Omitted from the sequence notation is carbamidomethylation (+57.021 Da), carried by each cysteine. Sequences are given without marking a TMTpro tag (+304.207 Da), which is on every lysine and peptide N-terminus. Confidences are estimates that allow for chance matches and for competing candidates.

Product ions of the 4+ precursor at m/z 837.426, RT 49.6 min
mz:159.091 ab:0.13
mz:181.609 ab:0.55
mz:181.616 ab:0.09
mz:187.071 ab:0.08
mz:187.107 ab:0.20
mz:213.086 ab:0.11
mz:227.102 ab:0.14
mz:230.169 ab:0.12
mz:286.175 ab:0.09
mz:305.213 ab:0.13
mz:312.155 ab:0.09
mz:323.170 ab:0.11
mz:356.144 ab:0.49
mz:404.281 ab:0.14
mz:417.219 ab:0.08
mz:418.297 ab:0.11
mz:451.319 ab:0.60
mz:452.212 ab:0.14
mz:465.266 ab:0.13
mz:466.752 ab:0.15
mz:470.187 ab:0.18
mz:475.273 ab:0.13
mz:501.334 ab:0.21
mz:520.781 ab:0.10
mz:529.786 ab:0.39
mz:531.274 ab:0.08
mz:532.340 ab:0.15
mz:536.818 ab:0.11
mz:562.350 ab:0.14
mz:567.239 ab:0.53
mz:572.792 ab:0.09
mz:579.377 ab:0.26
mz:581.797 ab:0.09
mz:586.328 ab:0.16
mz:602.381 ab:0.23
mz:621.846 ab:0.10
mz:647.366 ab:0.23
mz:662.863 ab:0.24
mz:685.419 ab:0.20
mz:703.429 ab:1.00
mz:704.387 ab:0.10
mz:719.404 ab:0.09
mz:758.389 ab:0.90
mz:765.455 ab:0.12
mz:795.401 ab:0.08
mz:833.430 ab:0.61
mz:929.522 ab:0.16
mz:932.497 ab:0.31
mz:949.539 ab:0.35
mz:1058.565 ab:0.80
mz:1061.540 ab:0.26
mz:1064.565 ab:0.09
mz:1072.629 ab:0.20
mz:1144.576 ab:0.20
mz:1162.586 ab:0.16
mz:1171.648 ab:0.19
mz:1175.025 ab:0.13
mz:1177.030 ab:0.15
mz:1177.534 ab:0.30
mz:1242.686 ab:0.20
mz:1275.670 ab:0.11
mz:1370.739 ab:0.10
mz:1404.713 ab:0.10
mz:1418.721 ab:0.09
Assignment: VGAN[Deamidated]GEVETLEQGELPPQEDPSWQK, 0.99
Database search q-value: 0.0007; Species: Homo sapiens
Peaks accounted for:
| m/z | ion |
|---|---|
| 159.091 | W immonium |
| 305.213 | cleaved tag |
| 323.170 | internal-PPQ |
| 404.281 | b1 |
| 451.319 | y1 |
| 452.212 | internal-PPQE |
| 470.187 | internal-PQED |
| 475.273 | y5^2+ |
| 532.340 | b3 |
| 562.350 | y2-17 |
| 567.239 | internal-PPQED |
| 579.377 | y2 |
| 647.366 | b4 |
| 704.387 | b5 |
| 758.389 | y10^2+ |
| 765.455 | y3 |
| 833.430 | b6 |
| 932.497 | b7 |
| 949.539 | y5 |
| 1061.540 | b8 |
| 1064.565 | y6 |
| 1144.576 | b9-18 |
| 1162.586 | b9 |
| 1275.670 | b10 |
| 1404.713 | b11 |
| 1418.721 | y9 |

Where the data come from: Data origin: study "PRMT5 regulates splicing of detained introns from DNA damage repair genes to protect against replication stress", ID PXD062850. Sample species: Homo sapiens. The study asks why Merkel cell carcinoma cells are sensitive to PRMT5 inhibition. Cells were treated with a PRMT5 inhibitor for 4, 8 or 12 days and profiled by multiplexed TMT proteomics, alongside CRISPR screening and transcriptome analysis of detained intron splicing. Sample conditions: material: Merkel cell carcinoma cells. Proteolysis was carried out with trypsin. For these measurements the instrument was Orbitrap Eclipse and fragmentation was done by HCD.